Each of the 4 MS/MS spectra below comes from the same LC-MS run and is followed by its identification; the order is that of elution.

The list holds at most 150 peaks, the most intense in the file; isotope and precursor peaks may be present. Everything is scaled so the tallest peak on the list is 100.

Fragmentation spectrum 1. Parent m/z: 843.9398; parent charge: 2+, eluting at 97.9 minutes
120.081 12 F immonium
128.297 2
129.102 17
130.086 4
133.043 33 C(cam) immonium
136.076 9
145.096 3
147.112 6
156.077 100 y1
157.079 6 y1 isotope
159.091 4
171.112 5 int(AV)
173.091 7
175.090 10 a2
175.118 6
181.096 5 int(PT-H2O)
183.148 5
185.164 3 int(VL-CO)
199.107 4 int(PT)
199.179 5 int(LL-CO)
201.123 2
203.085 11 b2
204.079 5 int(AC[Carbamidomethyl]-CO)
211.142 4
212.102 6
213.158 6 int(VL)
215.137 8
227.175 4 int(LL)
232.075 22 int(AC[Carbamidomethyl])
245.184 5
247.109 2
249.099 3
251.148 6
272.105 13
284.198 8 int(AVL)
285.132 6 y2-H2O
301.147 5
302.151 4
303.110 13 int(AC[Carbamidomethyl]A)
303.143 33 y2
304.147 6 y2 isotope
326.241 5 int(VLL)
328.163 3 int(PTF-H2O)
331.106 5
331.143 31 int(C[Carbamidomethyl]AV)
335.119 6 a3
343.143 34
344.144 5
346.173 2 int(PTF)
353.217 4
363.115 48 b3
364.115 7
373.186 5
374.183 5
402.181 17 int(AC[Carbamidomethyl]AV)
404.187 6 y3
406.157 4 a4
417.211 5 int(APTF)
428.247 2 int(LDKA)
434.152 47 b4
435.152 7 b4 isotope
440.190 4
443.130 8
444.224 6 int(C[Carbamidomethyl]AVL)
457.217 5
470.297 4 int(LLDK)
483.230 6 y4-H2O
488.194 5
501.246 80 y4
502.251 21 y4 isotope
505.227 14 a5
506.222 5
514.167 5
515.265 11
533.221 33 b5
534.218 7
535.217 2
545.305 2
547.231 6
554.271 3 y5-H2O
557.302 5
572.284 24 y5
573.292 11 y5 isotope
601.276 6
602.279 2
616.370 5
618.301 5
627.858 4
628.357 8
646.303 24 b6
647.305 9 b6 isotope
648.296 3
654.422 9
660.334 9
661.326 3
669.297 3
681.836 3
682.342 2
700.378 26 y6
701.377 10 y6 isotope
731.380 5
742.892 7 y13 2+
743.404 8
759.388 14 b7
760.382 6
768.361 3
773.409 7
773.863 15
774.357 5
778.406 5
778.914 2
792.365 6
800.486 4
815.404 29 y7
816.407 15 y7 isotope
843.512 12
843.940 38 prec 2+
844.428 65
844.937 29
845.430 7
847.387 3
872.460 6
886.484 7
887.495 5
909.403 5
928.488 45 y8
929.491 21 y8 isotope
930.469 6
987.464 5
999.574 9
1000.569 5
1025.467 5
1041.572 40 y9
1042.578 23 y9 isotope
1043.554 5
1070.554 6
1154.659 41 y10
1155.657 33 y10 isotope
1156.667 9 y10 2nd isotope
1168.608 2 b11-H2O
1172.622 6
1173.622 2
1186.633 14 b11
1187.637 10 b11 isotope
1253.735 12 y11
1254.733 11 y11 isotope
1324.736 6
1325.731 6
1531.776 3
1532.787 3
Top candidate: MAC[Carbamidomethyl]AVLLLDKAPTFH (firm)

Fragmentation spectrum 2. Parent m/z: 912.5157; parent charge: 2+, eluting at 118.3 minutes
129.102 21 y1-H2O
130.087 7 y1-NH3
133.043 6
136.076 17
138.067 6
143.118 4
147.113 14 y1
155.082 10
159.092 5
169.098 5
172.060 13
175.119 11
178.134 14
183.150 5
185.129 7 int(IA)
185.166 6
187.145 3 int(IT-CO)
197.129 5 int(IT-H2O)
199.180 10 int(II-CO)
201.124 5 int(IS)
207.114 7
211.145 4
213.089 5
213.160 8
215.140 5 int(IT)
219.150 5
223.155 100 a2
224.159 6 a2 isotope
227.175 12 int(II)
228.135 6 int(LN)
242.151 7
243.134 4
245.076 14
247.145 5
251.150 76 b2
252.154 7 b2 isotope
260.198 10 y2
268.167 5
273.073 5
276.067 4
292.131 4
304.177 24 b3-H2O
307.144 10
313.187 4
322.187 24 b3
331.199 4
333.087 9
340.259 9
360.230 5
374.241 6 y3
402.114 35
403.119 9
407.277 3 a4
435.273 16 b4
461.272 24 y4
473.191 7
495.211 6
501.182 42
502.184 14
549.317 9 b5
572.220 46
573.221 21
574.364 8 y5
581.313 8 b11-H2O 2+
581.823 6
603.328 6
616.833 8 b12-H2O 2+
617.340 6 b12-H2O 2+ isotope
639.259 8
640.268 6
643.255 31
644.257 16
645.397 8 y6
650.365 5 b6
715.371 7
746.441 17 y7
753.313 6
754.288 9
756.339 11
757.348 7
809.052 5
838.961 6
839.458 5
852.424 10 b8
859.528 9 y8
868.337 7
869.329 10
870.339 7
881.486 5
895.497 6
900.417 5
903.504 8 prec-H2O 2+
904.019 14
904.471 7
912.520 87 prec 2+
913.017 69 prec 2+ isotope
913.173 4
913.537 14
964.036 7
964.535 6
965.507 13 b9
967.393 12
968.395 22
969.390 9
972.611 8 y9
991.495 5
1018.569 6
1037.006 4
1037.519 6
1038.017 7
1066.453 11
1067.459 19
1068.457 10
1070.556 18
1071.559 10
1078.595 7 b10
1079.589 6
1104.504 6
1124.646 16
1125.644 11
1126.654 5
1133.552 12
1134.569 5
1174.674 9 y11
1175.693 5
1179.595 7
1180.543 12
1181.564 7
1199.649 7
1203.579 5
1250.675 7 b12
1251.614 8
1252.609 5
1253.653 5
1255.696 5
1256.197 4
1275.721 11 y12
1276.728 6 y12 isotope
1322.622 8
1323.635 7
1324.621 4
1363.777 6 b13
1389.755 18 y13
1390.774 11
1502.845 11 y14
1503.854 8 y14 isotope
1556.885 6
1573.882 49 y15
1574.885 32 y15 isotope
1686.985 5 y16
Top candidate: HIALNTSDIITAISNLK (firm)

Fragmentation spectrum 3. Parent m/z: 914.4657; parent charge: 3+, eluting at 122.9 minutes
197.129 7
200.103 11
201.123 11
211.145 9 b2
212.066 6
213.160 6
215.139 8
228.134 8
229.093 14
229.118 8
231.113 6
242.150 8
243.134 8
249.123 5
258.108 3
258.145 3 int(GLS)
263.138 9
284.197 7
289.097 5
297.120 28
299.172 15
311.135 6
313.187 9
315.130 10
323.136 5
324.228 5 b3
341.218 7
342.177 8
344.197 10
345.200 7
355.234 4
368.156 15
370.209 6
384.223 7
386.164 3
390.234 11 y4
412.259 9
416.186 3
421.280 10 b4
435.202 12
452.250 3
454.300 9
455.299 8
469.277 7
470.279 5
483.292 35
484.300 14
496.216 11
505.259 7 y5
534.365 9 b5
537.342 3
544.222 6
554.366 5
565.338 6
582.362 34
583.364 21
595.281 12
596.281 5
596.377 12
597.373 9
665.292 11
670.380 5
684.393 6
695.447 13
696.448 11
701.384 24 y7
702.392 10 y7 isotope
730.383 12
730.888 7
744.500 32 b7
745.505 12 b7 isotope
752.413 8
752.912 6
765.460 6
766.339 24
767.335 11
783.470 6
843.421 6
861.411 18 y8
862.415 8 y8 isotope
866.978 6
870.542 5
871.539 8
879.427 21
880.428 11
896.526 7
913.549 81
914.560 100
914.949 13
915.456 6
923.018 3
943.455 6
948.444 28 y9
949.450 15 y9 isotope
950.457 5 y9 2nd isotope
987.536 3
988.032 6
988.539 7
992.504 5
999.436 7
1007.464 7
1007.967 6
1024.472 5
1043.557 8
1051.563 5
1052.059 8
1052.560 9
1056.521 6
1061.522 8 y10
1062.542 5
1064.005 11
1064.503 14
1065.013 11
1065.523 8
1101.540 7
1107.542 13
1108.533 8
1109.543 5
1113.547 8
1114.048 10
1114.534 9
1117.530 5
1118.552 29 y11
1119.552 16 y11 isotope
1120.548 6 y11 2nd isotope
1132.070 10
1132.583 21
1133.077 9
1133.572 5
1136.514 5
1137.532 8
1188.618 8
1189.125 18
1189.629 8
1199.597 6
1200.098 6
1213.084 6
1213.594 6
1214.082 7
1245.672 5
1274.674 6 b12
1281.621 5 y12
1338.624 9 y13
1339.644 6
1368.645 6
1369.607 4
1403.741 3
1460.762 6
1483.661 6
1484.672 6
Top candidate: LPLPLPIPSDAC[Carbamidomethyl]QGYGLSC[Carbamidomethyl]PVDSGVK isolated at M+1 (firm)

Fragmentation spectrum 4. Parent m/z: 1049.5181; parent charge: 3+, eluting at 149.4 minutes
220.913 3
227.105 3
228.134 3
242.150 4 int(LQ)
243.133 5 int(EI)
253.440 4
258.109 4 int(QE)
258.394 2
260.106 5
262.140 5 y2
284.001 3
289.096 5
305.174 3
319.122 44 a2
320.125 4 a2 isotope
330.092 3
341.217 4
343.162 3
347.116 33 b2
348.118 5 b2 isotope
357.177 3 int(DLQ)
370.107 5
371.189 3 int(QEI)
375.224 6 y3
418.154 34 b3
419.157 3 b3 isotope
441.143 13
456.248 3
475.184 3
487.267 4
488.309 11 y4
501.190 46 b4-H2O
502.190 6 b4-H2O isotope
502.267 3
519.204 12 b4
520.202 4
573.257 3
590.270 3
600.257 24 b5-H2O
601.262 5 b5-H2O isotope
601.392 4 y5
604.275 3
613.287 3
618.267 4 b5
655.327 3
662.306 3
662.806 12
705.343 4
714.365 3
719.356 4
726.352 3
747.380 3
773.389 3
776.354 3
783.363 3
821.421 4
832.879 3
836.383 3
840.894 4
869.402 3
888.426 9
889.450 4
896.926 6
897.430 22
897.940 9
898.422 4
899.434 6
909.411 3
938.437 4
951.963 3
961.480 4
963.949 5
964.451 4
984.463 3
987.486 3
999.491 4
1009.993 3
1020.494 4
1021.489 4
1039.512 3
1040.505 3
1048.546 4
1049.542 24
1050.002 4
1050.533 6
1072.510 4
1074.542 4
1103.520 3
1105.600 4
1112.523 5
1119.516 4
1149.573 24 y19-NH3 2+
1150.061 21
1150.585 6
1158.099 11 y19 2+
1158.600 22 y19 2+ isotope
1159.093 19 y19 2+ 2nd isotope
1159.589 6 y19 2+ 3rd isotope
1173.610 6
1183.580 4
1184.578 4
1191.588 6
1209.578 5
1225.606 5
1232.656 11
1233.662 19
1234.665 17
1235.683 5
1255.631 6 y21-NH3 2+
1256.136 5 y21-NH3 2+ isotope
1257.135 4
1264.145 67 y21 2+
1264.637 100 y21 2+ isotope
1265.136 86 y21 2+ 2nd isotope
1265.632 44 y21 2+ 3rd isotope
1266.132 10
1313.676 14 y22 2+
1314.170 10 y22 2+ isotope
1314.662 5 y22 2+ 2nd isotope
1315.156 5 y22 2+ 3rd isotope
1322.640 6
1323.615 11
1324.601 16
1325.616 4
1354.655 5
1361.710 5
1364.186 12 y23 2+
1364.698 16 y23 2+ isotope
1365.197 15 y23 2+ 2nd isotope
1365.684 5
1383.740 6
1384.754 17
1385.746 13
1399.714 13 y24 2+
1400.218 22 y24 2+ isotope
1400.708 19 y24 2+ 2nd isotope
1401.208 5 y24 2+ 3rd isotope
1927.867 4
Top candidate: C[Carbamidomethyl]WATVPDQRPNFQEIESDLQEILLDK isolated at M+2 (good)

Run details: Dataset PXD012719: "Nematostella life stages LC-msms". Taxonomy: Nematostella vectensis. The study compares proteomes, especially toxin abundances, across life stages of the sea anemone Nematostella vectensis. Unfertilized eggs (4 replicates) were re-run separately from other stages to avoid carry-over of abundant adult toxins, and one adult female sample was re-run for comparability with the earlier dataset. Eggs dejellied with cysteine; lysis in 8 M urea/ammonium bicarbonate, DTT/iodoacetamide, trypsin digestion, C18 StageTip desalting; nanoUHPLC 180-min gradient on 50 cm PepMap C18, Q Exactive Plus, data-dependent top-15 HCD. The digesting enzyme was trypsin. How were the ions fragmented? By HCD.